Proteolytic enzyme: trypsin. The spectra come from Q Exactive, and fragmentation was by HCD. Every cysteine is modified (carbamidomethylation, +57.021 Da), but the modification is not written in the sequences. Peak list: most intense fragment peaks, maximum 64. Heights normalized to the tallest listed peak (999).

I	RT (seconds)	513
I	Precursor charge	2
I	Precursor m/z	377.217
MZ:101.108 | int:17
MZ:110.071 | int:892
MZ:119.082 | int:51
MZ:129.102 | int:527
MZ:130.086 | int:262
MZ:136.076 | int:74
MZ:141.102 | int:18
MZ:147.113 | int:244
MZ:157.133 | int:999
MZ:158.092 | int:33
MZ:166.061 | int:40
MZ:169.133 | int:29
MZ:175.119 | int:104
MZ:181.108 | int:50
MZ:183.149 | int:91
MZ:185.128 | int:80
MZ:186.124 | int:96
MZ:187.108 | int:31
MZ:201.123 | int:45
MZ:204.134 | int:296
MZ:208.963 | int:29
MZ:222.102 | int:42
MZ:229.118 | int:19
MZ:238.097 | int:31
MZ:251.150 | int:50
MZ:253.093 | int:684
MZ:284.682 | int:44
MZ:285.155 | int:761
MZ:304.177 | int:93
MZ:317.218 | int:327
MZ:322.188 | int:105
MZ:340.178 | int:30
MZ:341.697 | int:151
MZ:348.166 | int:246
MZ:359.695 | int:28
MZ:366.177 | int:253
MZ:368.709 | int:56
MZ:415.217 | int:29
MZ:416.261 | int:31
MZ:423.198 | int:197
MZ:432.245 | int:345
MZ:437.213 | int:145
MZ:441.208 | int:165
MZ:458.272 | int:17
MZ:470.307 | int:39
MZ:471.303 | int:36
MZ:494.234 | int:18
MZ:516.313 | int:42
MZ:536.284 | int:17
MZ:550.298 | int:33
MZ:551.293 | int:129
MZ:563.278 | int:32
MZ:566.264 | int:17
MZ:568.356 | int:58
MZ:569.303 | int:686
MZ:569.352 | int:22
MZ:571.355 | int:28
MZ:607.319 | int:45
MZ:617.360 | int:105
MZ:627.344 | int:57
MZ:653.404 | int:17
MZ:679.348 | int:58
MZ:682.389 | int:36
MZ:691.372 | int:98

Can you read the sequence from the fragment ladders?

Neutral precursor mass: 752.419 Da, from m/z 377.217 at charge 2+.

y fragments, read from the C-terminus, starting with one water and one proton (19.018):
y1 147.113: +128.095 = K
y2 204.134: +57.021 = G
y3 317.218: +113.084 = L/I
y4 432.245: +115.027 = D
y5 569.303: +137.058 = H
y6 682.389: +113.086 = L/I
Remaining mass between the last y ion and MH+: 71.04 = A

b ions, from the N-terminus, starting at a proton (1.007):
b2 185.128: +184.121 = a gap that could be A + L/I
b3 322.188: +137.060 = H
b4 437.213: +115.025 = D
b5 550.298: +113.085 = L/I
b6 607.319: +57.021 = G
The whole peptide (MH+ - H2O) lies 128.10 above the last b ion, matching K

AIHDLGK, calculated mass 752.418 Da, is the peptide that was matched. Caveat: nothing in these steps tells L from I.

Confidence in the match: 99%
Assignments: 101.108 (immonium K) | 110.071 (immonium H) | 129.102 (y1-18) | 130.086 (y1-17) | 147.113 (y1) | 157.133 (a2) | 185.128 (b2) | 186.124 (y2-18) | 187.108 (y2-17) | 201.123 (int DL-28) | 204.134 (y2) | 229.118 (int DL) | 251.150 (int IH) | 253.093 (int HD) | 285.155 (y5(2+)) | 304.177 (b3-18) | 317.218 (y3) | 322.188 (b3) | 341.697 (y6(2+)) | 366.177 (int IHD) | 415.217 (y4-17) | 423.198 (int HDLG) | 432.245 (y4) | 437.213 (b4) | 550.298 (b5) | 551.293 (y5-18) | 569.303 (y5) | 607.319 (b6) | 682.389 (y6)